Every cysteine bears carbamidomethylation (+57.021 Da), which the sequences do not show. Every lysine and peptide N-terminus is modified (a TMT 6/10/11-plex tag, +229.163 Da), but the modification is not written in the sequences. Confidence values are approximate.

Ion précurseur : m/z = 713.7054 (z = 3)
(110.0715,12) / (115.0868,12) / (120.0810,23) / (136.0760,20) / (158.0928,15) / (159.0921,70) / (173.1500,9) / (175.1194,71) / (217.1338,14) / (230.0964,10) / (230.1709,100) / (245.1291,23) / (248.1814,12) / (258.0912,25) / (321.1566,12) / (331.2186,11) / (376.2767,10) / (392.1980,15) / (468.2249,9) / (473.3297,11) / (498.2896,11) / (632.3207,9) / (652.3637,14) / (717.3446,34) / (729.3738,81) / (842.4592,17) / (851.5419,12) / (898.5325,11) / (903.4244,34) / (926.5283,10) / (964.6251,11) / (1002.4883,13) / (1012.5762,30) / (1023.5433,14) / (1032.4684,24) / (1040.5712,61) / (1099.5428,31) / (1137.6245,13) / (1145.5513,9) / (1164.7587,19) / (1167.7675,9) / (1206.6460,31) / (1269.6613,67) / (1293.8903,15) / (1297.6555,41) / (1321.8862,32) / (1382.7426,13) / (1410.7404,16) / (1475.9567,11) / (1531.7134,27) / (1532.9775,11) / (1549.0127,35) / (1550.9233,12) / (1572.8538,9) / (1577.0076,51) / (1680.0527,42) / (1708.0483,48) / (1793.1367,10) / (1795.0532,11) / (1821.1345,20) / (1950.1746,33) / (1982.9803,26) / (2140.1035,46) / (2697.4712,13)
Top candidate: ERPGLGSNPCIPFFYR, probability 90%
Precursor mass error: +0.4 ppm
Intensity explained: 46%
Residues whose order the peaks leave open: E1-S7, F13-Y15
Explained peaks:
m/z 175.1194: y1
m/z 632.3207: y4
m/z 729.3738: y5
m/z 842.4592: y6
m/z 1002.4883: y7
m/z 1099.5428: y8
m/z 926.5283: b7
m/z 1040.5712: b8
m/z 1137.6245: b9
m/z 1297.6555: b10
m/z 1410.7404: b11
m/z 158.0928: y1-NH3
m/z 321.1566: y2-NH3
m/z 468.2249: y3-NH3
m/z 498.2896: b2-NH3
m/z 652.3637: b4-NH3
m/z 1023.5433: b8-NH3
m/z 331.2186: a1
m/z 898.5325: a7
m/z 1012.5762: a8
m/z 1269.6613: a10
m/z 1382.7426: a11
m/z 392.1980: internal PFF
m/z 120.0810: F immonium
m/z 136.0760: Y immonium
m/z 230.1709: tag ion

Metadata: Sample from Homo sapiens. Sample details: strain: iPSC line with NKX2-1 GFP and SFTPC tdTomato reporters; material: iPSC-derived alveolar epithelial type 2 cells; genotype: doxycycline-inducible KRAS G12D in AAVS1; extract: whole proteome; tmt mix: doxycycline vs vehicle. Peptides were generated by digestion with trypsin. Mass spectrometer used: Q Exactive HF-X. Fragment peaks have been charge-reduced to 1+ wherever their charge could be determined.